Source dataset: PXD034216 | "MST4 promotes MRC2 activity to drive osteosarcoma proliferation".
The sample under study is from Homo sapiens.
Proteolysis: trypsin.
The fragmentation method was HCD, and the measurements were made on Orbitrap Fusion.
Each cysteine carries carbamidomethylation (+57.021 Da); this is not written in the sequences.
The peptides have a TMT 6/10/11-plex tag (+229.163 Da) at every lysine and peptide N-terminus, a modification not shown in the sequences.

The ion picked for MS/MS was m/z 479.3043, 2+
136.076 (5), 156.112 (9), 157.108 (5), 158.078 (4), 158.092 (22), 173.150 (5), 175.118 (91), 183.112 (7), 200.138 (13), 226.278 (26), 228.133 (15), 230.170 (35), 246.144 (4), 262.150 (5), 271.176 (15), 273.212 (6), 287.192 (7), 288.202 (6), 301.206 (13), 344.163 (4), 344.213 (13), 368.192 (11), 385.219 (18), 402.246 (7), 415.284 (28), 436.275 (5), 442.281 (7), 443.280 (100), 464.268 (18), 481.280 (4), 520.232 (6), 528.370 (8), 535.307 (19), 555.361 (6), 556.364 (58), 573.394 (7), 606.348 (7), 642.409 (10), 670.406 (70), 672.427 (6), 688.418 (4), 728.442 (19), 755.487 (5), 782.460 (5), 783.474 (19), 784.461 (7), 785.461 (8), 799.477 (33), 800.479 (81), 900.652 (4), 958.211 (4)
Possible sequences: {"GGVINLR": 0.98}
Mods: only the fixed ones
Intensity explained: 58%
Cleavages seen: 6 of 6
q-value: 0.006
Neutral mass: 956.594 Da
Order not fixed by the main ion series: none
Fragment matches: 157.108 y1-H2O+, 158.092 y1-NH3+, 175.118 y1+, 200.138 internal-IN-CO, 228.133 internal-IN, 230.170 tag ion, 271.176 y2-NH3+, 287.192 b1+, 288.202 y2+, 344.213 b2+, 385.219 y3-NH3+, 402.246 y3+, 415.284 a3+, 443.280 b3+, 528.370 a4+, 556.364 b4+, 642.409 a5+, 670.406 b5+